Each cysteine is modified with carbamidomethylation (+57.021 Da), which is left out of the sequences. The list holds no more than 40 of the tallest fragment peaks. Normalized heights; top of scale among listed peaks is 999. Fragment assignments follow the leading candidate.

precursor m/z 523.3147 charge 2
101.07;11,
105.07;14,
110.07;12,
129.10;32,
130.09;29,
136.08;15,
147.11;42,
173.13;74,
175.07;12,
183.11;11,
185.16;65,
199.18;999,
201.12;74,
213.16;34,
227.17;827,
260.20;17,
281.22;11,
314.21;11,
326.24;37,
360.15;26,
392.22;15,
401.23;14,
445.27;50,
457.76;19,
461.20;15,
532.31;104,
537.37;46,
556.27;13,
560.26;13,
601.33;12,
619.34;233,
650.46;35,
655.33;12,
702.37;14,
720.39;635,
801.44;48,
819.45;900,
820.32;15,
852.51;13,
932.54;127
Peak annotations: 147.11 [y1 +K]; 260.20 [y2 +I]; 445.27 [y4 +GQ]; 532.31 [y5 +S]; 619.34 [y6 +S]; 720.39 [y7 +T]; 819.45 [y8 +V]; 932.54 [y9 +L]; 227.17 [b2 +IL]; 326.24 [b3 +V]; 129.10 [y1-H2O]; 130.09 [y1-NH3]; 601.33 [y6-H2O]; 702.37 [y7-H2O]; 801.44 [y8-H2O]; 401.23 [y8-H2O^2]; 457.76 [y9-H2O^2]; 199.18 [a2]; 173.13 [internal-VT-CO]; 175.07 [internal-SS]; 183.11 [internal-VT-H2O]; 185.16 [internal-LV-CO]; 201.12 [internal-VT]; 213.16 [internal-LV]; 314.21 [internal-LVT]; 360.15 [internal-SSGQ]; 101.07 [imm(Q)]
Candidate: ILVTSSGQIK
Match confidence: confident
PTMs: none | Chemical formula: C46H84N12O15 | Calculated mass: 1044.6179 Da | Precursor error: -2.9 ppm | Bond coverage: 8 of 9 | Source protein: Cyclin-dependent kinase 6 (CDK6, Q00534) | Protein's organism: Homo sapiens | Observed mass: 1044.615 Da | Residues whose order the peaks leave open: G7-Q8

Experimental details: Sample organism: Homo sapiens. Sample conditions: extract: multidrug inhibitor bead kinase enrichment; method: 2 m monolithic silica-C18 column, Q Exactive. Dissociation method: HCD.